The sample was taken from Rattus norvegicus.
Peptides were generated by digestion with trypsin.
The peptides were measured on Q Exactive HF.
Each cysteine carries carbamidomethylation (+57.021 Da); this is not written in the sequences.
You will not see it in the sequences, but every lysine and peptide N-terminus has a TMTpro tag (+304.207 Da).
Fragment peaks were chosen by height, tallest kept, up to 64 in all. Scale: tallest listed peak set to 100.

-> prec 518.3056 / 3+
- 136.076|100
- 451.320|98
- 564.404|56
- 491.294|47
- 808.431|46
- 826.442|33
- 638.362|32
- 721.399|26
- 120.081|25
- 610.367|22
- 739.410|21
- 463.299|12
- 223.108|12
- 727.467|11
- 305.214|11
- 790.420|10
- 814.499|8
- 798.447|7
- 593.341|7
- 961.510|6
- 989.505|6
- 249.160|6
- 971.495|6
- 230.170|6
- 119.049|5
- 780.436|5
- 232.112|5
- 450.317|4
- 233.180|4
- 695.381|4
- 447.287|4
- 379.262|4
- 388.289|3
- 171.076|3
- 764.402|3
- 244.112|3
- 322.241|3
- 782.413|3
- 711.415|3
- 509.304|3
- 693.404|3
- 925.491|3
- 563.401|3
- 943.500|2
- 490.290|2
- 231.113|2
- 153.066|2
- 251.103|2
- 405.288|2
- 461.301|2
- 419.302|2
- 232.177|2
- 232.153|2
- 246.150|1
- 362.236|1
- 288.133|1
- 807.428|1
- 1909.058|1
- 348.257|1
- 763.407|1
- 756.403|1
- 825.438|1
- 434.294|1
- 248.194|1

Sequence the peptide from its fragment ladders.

The precursor appears at m/z 518.3056 with charge 3+; its neutral mass is 1551.895 Da.

Here is the y series, read from the C-terminus and starting from water plus a proton (19.018):
y1 451.320: +432.302 = K(+304.21)
y2 564.404: +113.084 = L/I
y3 727.467: +163.063 = Y
y4 814.499: +87.032 = S
From the final y ion to the full peptide (MH+): 738.40 = unidentified residues

Series: b; read from: N-terminus; start: a proton (1.007):
b1 491.294: +490.287 = W with the terminal +304.21
b2 638.362: +147.068 = F
b3 739.410: +101.048 = T
b4 826.442: +87.032 = S
b5 989.505: +163.063 = Y
MH+ - H2O - last b ion: 545.39 = a gap consistent with K(+304.21) + L/I

WFTSYLK, calculated mass 1551.895 Da, is the peptide that was matched. These steps cannot tell L from I.

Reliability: near certain, 99%
Fragment ions: 451.320 -> y1 +K | 564.404 -> y2 +L | 727.467 -> y3 +Y | 814.499 -> y4 +S | 491.294 -> b1 +W | 638.362 -> b2 +F | 739.410 -> b3 +T | 826.442 -> b4 +S | 989.505 -> b5 +Y | 434.294 -> y1-NH3 | 721.399 -> b3-H2O | 808.431 -> b4-H2O | 971.495 -> b5-H2O | 463.299 -> a1 | 610.367 -> a2 | 711.415 -> a3 | 798.447 -> a4 | 961.510 -> a5 | 223.108 -> int(SY-CO) | 251.103 -> int(SY) | 120.081 -> Imm-F | 136.076 -> Imm-Y | 305.214 -> tag ion